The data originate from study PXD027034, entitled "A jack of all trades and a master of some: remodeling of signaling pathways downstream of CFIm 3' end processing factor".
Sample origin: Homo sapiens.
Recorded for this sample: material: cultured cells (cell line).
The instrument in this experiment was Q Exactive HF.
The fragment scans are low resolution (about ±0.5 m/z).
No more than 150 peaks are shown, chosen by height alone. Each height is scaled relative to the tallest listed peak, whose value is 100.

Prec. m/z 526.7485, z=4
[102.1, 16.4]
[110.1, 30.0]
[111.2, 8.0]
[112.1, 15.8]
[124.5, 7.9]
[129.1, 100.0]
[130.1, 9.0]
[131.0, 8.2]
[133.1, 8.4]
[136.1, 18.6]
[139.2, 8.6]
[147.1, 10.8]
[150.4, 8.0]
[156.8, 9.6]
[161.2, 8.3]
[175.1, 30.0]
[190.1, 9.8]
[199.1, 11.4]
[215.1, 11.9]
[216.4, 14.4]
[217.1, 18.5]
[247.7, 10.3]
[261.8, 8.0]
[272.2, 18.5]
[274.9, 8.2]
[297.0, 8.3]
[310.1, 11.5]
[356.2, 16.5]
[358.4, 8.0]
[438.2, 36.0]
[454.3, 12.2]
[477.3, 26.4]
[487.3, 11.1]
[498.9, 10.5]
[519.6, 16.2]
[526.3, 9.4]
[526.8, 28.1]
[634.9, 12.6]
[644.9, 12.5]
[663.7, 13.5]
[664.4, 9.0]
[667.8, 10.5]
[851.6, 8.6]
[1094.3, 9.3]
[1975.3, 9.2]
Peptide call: no confident match